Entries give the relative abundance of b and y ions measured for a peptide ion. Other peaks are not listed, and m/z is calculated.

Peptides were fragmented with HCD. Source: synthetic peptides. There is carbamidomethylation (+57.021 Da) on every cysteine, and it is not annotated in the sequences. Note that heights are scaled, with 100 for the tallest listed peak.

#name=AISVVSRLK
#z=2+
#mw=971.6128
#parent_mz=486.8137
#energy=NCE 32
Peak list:
{147.113, 2}(y1) {185.128, 25}(b2) {272.160, 9}(b3) {301.703, 3}(y5²⁺) {351.237, 3}(y6²⁺) {371.229, 2}(b4)
{394.753, 20}(y7²⁺) {416.298, 2}(y3) {451.295, 5}(y8²⁺) {503.330, 18}(y4) {602.398, 45}(y5) {701.467, 16}(y6)
{713.430, 2}(b7) {788.499, 100}(y7) {826.515, 1}(b8)
END

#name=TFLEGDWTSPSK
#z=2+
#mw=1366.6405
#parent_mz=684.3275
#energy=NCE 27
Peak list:
{147.113, 3}(y1) {234.145, 3}(y2) {249.123, 100}(b2) {331.198, 26}(y3) {362.207, 21}(b3) {418.230, 17}(y4)
{491.250, 7}(b4) {519.277, 10}(y5) {560.269, 13}(y10²⁺) {633.804, 3}(y11²⁺) {663.298, 2}(b6) {705.357, 13}(y6)
{820.384, 6}(y7) {877.405, 58}(y8) {1006.448, 60}(y9) {1119.532, 75}(y10) {1266.600, 1}(y11)
END

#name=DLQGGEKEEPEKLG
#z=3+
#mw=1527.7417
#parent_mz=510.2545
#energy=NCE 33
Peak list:
{189.123, 30}(y2) {229.118, 67}(b2) {272.160, 40}(y5²⁺) {317.218, 37}(y3) {357.177, 12}(b3) {414.198, 3}(b4)
{429.204, 1}(b8²⁺) {446.261, 9}(y4) {465.251, 9}(y8²⁺) {529.772, 2}(y9²⁺) {543.314, 69}(y5) {558.283, 14}(y10²⁺)
{586.793, 100}(y11²⁺) {600.262, 1}(b6) {650.823, 32}(y12²⁺) {672.356, 8}(y6) {801.399, 8}(y7) {929.494, 4}(y8)
{986.443, 3}(b9)
END

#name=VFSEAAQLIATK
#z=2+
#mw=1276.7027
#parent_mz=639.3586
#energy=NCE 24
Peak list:
{147.113, 4}(y1) {247.144, 48}(b2) {248.160, 6}(y2) {319.198, 24}(y3) {334.176, 11}(b3) {432.282, 11}(y4)
{463.219, 5}(b4) {534.256, 6}(b5) {545.366, 8}(y5) {589.824, 10}(y11²⁺) {605.293, 3}(b6) {673.424, 12}(y6)
{733.352, 2}(b7) {744.461, 27}(y7) {815.499, 27}(y8) {846.436, 5}(b8) {944.541, 14}(y9) {959.520, 6}(b9)
{1030.557, 2}(b10) {1031.573, 100}(y10) {1178.642, 6}(y11)
END

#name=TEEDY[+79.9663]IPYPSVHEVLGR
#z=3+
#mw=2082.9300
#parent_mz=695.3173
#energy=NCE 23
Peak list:
{175.119, 1}(y1) {231.098, 49}(b2) {232.140, 1}(y2) {360.140, 9}(b3) {405.235, 1}(y7²⁺) {444.293, 2}(y4)
{475.167, 5}(b4) {497.277, 51}(y9²⁺) {578.809, 7}(y10²⁺) {627.336, 100}(y11²⁺) {683.878, 27}(y12²⁺) {710.394, 6}(y6)
{718.197, 14}(b5) {805.392, 12}(y13²⁺) {831.281, 14}(b6) {862.906, 27}(y14²⁺) {927.427, 38}(y15²⁺) {991.948, 2}(y16²⁺)
{993.548, 22}(y9) {1091.397, 5}(b8) {1253.664, 11}(y11)
END

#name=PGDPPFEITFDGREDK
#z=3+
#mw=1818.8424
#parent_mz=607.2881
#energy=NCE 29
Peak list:
{147.113, 3}(y1) {155.081, 2}(b2) {262.140, 2}(y2) {270.108, 27}(b3) {302.656, 3}(y5²⁺) {367.161, 2}(b4)
{484.228, 4}(y8²⁺) {540.770, 4}(y9²⁺) {604.305, 7}(y5) {611.282, 8}(b6) {719.332, 8}(y6) {727.352, 15}(y12²⁺)
{740.325, 19}(b7) {775.878, 100}(y13²⁺) {833.391, 8}(y14²⁺) {853.409, 7}(b8) {861.902, 16}(y15²⁺) {866.400, 9}(y7)
{967.448, 16}(y8) {1080.532, 4}(y9)
END

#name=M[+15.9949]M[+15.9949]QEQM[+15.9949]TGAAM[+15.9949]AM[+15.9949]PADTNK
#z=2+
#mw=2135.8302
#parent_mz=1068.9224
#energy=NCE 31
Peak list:
{147.113, 3}(y1) {261.156, 13}(y2) {295.078, 23}(b2) {362.203, 17}(y3) {423.137, 12}(b3) {477.230, 20}(y4)
{548.267, 5}(y5) {552.179, 19}(b4) {645.320, 100}(y6) {680.238, 8}(b5) {792.356, 14}(y7) {827.273, 3}(b6)
{863.393, 9}(y8) {1010.428, 7}(y9) {1056.380, 3}(b9) {1081.465, 10}(y10) {1152.502, 4}(y11) {1209.524, 10}(y12)
{1310.572, 8}(y13) {1345.489, 2}(b12) {1457.607, 3}(y14)
END

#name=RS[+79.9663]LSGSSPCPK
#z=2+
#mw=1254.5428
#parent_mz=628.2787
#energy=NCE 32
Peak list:
{147.113, 6}(y1) {244.166, 100}(y2) {324.107, 10}(b2) {404.196, 7}(y3) {426.684, 3}(b8²⁺) {501.249, 21}(y4)
{524.223, 3}(b4) {668.276, 2}(b6) {732.334, 6}(y7) {755.308, 7}(b7) {819.367, 8}(y8) {932.451, 17}(y9)
{1012.392, 21}(b9) {1109.445, 3}(b10)
END

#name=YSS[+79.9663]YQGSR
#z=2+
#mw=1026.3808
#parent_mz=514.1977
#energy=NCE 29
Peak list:
{175.119, 18}(y1) {251.103, 51}(b2) {319.172, 100}(y3) {447.231, 88}(y4) {610.294, 61}(y5) {777.293, 69}(y6)
{864.325, 52}(y7)
END

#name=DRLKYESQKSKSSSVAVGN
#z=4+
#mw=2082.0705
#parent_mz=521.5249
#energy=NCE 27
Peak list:
{133.061, 31}(y1) {190.082, 28}(y2) {289.151, 5}(y3) {403.214, 1}(b6²⁺) {542.281, 2}(b14³⁺) {574.807, 2}(b9²⁺)
{575.304, 19}(b15³⁺) {598.983, 100}(b16³⁺) {618.323, 20}(b10²⁺) {632.006, 38}(b17³⁺) {651.013, 20}(b18³⁺) {805.420, 1}(b6)
{812.918, 1}(b14²⁺) {848.447, 1}(y9) {862.452, 3}(b15²⁺) {897.971, 14}(b16²⁺)
END

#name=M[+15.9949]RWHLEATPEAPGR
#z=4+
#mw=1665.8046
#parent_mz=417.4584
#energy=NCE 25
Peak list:
{165.100, 41}(y3²⁺) {175.119, 13}(y1) {200.619, 3}(y4²⁺) {232.140, 15}(y2) {313.666, 6}(y6²⁺) {314.145, 2}(b4²⁺)
{329.193, 100}(y3) {370.687, 4}(b5²⁺) {400.230, 32}(y4) {435.208, 16}(b6²⁺) {470.727, 39}(b7²⁺) {490.223, 1}(b3)
{498.238, 4}(b13³⁺) {507.264, 8}(y13³⁺) {521.250, 94}(b8²⁺) {529.273, 8}(y5) {569.777, 4}(b9²⁺) {626.326, 1}(y6)
{627.282, 5}(b4) {634.298, 41}(b10²⁺) {669.817, 2}(b11²⁺) {740.366, 4}(b5) {869.409, 2}(b6) {940.446, 3}(b7)
{1041.493, 8}(b8)
END